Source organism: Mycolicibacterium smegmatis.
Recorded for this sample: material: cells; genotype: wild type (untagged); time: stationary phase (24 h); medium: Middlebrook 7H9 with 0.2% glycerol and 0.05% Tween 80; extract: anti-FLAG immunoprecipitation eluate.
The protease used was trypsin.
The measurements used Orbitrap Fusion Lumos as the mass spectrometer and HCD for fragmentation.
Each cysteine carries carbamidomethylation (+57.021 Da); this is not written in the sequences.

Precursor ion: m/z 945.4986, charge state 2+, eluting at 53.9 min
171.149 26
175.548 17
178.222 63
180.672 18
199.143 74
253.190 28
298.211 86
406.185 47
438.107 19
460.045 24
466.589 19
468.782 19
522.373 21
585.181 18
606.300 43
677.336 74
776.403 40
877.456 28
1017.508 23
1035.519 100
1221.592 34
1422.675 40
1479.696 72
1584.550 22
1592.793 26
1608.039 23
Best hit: VVVLGGGSWGTTVASICAR
Posterior probability: 99%
Mass error: -0.1 ppm | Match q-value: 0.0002 | Protein's organism: Mycolicibacterium smegmatis | Residues the ladder does not order: G6-S8, G10-T11, S15-I16, C17-R19
Peak labels:
171.149 26 a(2)
175.548 17 n/a
178.222 63 n/a
180.672 18 n/a
199.143 74 b(2)
253.190 28 n/a
298.211 86 b(3)
406.185 47 y(3)
438.107 19 n/a
460.045 24 n/a
466.589 19 n/a
468.782 19 n/a
522.373 21 n/a
585.181 18 n/a
606.300 43 y(5)
677.336 74 y(6)
776.403 40 y(7)
877.456 28 y(8)
1017.508 23 y(10)-H2O
1035.519 100 y(10)
1221.592 34 y(11)
1422.675 40 y(14)
1479.696 72 y(15)
1584.550 22 n/a
1592.793 26 y(16)
1608.039 23 n/a